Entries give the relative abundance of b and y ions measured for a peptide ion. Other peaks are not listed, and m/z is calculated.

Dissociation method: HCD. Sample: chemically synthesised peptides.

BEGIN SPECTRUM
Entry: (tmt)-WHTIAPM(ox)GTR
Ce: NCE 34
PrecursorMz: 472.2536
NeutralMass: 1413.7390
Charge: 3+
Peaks
    175.12(8) y(1)
    277.16(49) b(2)++
    289.14(53) y(5)++
    324.66(7) y(6)++
    327.68(100) b(3)++
    333.19(13) y(3)
    384.22(12) b(4)++
    419.74(15) b(5)++
    480.22(11) y(4)
    553.31(41) b(2)
    577.28(57) y(5)
    648.31(41) y(6)
    654.36(30) b(3)
    761.40(9) y(7)
    767.44(7) b(4)
    838.48(7) b(5)
    862.45(3) y(8)
END SPECTRUM

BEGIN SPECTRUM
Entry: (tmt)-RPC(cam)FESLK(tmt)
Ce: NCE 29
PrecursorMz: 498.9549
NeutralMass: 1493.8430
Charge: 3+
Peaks
    193.64(10) b(1)++
    245.18(4) y(2)++
    288.70(4) y(3)++
    322.18(4) b(3)++
    376.28(72) y(1)
    386.27(12) b(1)
    395.72(4) b(4)++
    460.24(81) b(5)++
    483.32(5) b(2)
    489.36(46) y(2)
    503.75(27) b(6)++
    555.30(10) y(7)++
    560.29(14) b(7)++
    576.39(100) y(3)
    705.43(33) y(4)
    852.50(5) y(5)
    1006.50(5) b(6)
    1119.58(3) b(7)
END SPECTRUM

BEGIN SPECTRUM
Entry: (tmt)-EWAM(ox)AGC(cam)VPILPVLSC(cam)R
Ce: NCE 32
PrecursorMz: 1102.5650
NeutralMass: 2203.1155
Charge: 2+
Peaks
    175.12(11) y(1)
    335.15(6) y(2)
    359.21(64) b(1)
    422.18(14) y(3)
    535.27(15) y(4)
    545.29(45) b(2)
    616.33(49) b(3)
    634.33(4) y(5)
    731.39(81) y(6)
    763.36(18) b(4)
    834.40(16) b(5)
    844.47(28) y(7)
    891.42(8) b(6)
    957.55(4) y(8)
    1051.45(19) b(7)
    1054.61(100) y(9)
    1150.52(31) b(8)
    1153.68(14) y(10)
    1313.71(6) y(11)
    1360.66(6) b(10)
    1370.73(25) y(12)
    1441.77(13) y(13)
    1473.74(7) b(11)
    1588.80(2) y(14)
    1782.95(2) b(14)
END SPECTRUM

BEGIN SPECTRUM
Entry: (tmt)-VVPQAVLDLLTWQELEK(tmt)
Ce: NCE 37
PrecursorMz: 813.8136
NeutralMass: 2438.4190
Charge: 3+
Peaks
    329.24(35) b(1)
    376.28(100) y(1)
    428.31(59) b(2)
    505.32(65) y(2)
    618.40(54) y(3)
    653.42(24) b(4)
    724.46(86) b(5)
    747.45(56) y(4)
    823.52(46) b(6)
    875.50(37) y(5)
    936.61(13) b(7)
    1051.63(62) b(8)
    1061.58(33) y(6)
    1162.63(29) y(7)
    1164.72(22) b(9)
    1277.80(17) b(10)
    1503.83(8) y(10)
END SPECTRUM

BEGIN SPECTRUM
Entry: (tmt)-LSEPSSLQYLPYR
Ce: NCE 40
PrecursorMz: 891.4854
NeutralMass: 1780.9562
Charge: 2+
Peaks
    175.12(62) y(1)
    338.18(4) y(2)
    343.25(14) b(1)
    430.29(52) b(2)
    435.24(45) y(3)
    548.32(15) y(4)
    559.33(100) b(3)
    656.38(6) b(4)
    711.38(10) y(5)
    743.41(13) b(5)
    830.45(33) b(6)
    839.44(9) y(6)
    943.53(20) b(7)
    952.53(9) y(7)
    1039.56(10) y(8)
    1071.59(33) b(8)
    1126.59(5) y(9)
    1223.64(81) y(10)
    1234.65(10) b(9)
    1347.74(4) b(10)
    1352.68(12) y(11)
    1607.85(4) b(12)
END SPECTRUM

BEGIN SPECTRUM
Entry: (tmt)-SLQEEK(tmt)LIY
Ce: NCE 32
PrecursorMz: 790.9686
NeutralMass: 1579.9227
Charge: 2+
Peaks
    317.20(11) b(1)
    430.29(8) b(2)
    558.34(7) b(3)
    587.35(25) b(6)++
    643.89(66) b(7)++
    687.39(7) b(4)
    700.43(100) b(8)++
    765.51(7) y(4)
    816.43(9) b(5)
    894.55(6) y(5)
    1023.59(6) y(6)
    1151.65(6) y(7)
    1264.73(4) y(8)
END SPECTRUM

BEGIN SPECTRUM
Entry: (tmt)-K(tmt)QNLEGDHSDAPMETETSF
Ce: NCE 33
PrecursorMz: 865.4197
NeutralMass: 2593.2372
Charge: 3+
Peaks
    166.09(11) y(1)
    253.12(16) y(2)
    354.17(3) y(3)
    415.27(1) b(3)++
    471.81(2) b(4)++
    536.33(6) b(5)++
    564.84(1) b(6)++
    587.43(3) b(1)
    622.36(46) b(7)++
    690.89(19) b(8)++
    715.49(2) b(2)
    734.40(10) b(9)++
    791.91(100) b(10)++
    827.43(96) b(11)++
    829.53(3) b(3)
    875.96(9) b(12)++
    941.48(11) b(13)++
    1006.00(16) b(14)++
    1056.53(5) b(15)++
    1071.66(4) b(5)
    1121.05(4) b(16)++
    1243.70(6) b(7)
END SPECTRUM